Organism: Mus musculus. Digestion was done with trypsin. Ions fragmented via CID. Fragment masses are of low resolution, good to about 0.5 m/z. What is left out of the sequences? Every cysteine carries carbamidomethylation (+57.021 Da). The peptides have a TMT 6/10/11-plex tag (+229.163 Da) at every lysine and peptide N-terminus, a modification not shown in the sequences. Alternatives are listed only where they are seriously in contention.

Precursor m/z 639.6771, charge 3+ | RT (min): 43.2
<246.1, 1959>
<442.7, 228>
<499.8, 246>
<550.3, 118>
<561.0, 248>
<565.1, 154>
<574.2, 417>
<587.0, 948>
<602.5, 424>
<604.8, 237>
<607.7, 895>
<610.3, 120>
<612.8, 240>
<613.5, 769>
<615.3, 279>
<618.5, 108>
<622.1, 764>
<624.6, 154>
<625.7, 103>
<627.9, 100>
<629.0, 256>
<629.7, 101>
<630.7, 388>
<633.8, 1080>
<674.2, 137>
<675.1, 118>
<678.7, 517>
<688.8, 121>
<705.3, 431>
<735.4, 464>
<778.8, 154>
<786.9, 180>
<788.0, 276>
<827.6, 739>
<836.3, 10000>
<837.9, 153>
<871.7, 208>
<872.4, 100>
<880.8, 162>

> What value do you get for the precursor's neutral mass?
1916.009 Da [(m/z − 1.00728) × 3].

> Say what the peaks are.
246.1 -> y2 +AR | 561.0 -> y5 +LSD | 442.7 -> b5^2 | 499.8 -> b6^2 +N | 622.1 -> b8^2 +MN | 678.7 -> b9^2 +L | 735.4 -> b10^2 +L | 836.3 -> b12^2 +SD | 871.7 -> b13^2 +A | 633.8 -> parent-18^3

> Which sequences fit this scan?
1) RLQQENMNLLSDAR [high]

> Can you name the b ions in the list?
b5, b6, b8, b9, b10, b12 and b13.

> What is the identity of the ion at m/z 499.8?
That peak, m/z 499.8, is b6^2: the first 6 residues (RLQQEN), charge 2+.